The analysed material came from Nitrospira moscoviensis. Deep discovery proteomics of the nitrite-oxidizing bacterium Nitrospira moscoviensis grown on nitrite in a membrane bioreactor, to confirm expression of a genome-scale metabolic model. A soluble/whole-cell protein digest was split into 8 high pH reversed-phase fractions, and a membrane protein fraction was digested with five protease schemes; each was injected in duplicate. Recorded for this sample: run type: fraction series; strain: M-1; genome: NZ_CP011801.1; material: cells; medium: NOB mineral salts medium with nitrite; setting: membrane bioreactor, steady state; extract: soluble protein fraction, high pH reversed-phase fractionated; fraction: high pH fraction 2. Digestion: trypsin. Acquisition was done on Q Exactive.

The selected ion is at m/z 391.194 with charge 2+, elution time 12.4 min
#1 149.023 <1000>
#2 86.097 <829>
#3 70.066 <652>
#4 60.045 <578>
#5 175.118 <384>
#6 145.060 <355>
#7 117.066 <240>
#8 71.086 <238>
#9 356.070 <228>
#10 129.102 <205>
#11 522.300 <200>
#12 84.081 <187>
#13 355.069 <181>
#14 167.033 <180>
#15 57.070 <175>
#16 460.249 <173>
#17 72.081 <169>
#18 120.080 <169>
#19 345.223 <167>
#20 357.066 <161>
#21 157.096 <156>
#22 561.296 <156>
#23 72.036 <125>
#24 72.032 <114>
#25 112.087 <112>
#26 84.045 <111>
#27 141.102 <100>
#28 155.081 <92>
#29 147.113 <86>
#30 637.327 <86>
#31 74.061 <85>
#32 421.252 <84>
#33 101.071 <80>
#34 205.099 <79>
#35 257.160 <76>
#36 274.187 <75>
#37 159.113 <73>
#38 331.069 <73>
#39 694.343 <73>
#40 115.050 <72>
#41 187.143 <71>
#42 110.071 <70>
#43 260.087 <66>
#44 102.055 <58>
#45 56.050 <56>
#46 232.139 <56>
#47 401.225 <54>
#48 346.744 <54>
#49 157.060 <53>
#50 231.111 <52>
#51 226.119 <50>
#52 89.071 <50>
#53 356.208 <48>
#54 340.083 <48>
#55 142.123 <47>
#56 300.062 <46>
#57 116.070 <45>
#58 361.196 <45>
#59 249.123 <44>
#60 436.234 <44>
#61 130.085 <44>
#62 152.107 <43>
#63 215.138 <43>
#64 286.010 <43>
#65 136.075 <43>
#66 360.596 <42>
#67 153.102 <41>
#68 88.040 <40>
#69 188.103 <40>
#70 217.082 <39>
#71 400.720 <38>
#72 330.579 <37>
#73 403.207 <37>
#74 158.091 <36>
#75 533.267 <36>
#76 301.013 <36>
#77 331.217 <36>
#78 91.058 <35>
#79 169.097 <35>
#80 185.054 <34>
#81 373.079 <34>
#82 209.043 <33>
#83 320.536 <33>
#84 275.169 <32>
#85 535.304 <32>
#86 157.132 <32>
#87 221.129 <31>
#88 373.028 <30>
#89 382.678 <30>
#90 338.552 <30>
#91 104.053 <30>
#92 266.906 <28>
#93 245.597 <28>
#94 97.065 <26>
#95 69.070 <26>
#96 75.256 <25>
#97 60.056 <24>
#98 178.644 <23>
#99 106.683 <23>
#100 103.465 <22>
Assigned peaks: y(1) +R = 175.12, y(2) +V = 274.19, y(3) +F = 421.25, y(4) +T = 522.30, y(5) +D = 637.33, y(6) +G = 694.34, b(2) +SG = 145.06, b(3) +D = 260.09, y(1)-NH3 = 158.09, y(2)-NH3 = 257.16, a(1) = 60.05, a(2) = 117.07, precursor-NH3^2+ = 382.68, immonium V = 72.08, immonium T = 74.06, immonium D = 88.04, immonium R-NH3 = 112.09, immonium F = 120.08
Proposed sequence: SGDTFVR
Match confidence: 0.99
Elemental formula: C33H52N10O12
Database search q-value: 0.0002
Taxon: Nitrospira moscoviensis
Precursor neutral mass: 780.373 Da